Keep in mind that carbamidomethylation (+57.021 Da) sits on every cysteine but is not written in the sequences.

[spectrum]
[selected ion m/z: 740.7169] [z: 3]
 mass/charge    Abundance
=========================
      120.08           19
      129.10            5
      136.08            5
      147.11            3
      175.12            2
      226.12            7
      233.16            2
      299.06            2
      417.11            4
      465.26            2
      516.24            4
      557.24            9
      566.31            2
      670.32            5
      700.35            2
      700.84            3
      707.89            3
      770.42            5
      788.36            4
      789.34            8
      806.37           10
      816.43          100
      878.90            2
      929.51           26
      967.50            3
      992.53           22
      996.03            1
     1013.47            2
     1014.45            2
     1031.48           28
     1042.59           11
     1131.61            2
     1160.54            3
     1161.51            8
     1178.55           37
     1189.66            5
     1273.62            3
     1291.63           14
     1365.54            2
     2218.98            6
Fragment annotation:
m/z 147.11: y1
m/z 816.43: y7
m/z 929.51: y8
m/z 465.26: y8²⁺
m/z 1042.59: y9
m/z 1189.66: y10
m/z 707.89: y12²⁺
m/z 806.37: b8
m/z 1031.48: b10
m/z 1178.55: b11
m/z 1291.63: b12
m/z 129.10: y1-H2O
m/z 788.36: b8-H2O
m/z 789.34: b8-NH3
m/z 1013.47: b10-H2O
m/z 1014.45: b10-NH3
m/z 1160.54: b11-H2O
m/z 1161.51: b11-NH3
m/z 1273.62: b12-H2O
m/z 226.12: internal-PQ
m/z 557.24: internal-PS[Formyl]CIA
m/z 670.32: internal-PS[Formyl]CIAI
m/z 120.08: imm. F
m/z 136.08: imm. Y
First choice: LGYAGNTEPQFIIPS[Formyl]CIAIK
Certainty: 0.35

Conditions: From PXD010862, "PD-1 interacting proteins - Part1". Species: Mus musculus. Digestion: trypsin. Measurements were performed with Orbitrap Fusion Lumos as the instrument. Fragment peaks have been charge-reduced to 1+ wherever their charge could be determined.